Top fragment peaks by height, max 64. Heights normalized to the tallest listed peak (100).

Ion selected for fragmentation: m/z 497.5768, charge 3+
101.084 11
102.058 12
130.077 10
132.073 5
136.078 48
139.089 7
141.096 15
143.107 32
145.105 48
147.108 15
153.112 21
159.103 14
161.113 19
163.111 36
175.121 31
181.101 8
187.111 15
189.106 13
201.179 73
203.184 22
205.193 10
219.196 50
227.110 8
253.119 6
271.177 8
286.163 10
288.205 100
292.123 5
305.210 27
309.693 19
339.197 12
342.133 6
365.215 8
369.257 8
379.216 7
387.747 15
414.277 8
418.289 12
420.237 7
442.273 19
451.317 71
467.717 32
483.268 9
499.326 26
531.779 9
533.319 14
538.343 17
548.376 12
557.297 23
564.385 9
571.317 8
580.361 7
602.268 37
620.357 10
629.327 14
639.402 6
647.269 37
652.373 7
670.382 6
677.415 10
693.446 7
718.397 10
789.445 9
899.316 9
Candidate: (itraq8)-HDC(mmts)RPEDLR (confidence 98%)
Modified residues: an iTRAQ 8-plex tag on the N-terminus and methylthio (MMTS) blocking on C3
Chemical formula: C53[13C]7H99N20[15N]O19S2
Calculated monoisotopic mass: 1489.7073 Da
Precursor error: +0.9 ppm
Share of listed intensity explained: 23%
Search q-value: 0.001
Measured neutral mass: 1489.709 Da
Order not fixed by the main ion series: C3-R4, P5-D7
Interpreted peaks: 288.205 -> y2, 602.268 -> b7(2+), 467.717 -> y7(2+), 175.121 -> y1, 557.297 -> b2, 442.273 -> b1, 629.327 -> y5, 414.277 -> a1, 271.177 -> y2-NH3, 342.133 -> internal PED

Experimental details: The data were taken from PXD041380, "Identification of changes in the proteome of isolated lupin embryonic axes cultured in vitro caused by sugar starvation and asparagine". The study covers Lupinus albus and Lupinus mutabilis. Experimental condition: material: embryonic axes; time: 96 h in vitro culture; medium: Heller medium. The protease here was trypsin. Acquisition instrument: Q Exactive.